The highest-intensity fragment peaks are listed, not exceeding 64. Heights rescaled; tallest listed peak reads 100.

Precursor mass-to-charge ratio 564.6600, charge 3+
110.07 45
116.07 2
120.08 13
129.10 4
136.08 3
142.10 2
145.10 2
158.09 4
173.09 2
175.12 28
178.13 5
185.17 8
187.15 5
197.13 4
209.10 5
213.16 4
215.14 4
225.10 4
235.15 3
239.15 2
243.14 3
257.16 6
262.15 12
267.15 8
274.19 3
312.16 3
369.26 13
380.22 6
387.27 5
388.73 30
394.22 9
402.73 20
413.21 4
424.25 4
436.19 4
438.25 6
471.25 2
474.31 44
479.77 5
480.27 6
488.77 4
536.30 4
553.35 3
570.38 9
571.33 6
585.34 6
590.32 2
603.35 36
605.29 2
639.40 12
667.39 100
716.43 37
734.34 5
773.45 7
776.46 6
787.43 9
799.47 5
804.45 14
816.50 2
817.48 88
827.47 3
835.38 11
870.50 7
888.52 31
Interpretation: IVRPSNHATIQ(+0.98)SIVR
Posterior probability: 99%
Next best: n/a
Chemical formula: C73H126N24O22
Calculated mass: 1690.9479 Da
Error: +6.1 ppm
Explained intensity: 79%
Species: Homo sapiens
Residues the ladder does not order: I1-V2, P4-S5
Peak labels: y1 at 175.12; y2 at 274.19; y3 at 387.27; y4 at 474.31; y5 at 603.35; y6 at 716.43; y7 at 817.48; y8 at 888.52; b2 at 213.16; b3 at 369.26; b5 at 553.35; b6 at 667.39; b7 at 804.45; b7 2+ at 402.73; b8 2+ at 438.25; b9 2+ at 488.77; y1-NH3 at 158.09; y2-NH3 at 257.16; y5-H2O at 585.34; y7-H2O at 799.47; y8-H2O at 870.50; b7-NH3 at 787.43; b7-NH3 2+ at 394.22; b9-H2O 2+ at 479.77; a2 at 185.17; a6 at 639.40; a7 at 776.46; AT-CO internal at 145.10; AT internal at 173.09; TI-CO internal at 187.15; TI-H2O internal at 197.13; HA internal at 209.10; TI internal at 215.14; IQ(+0.98) internal at 243.14; PSNH internal at 436.19; imm H at 110.07; b9-H2O 2+ isotope at 480.27

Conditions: The sample analysed here came from Homo sapiens. The peptides come from proteins digested with trypsin. The experiment used HCD for fragmentation.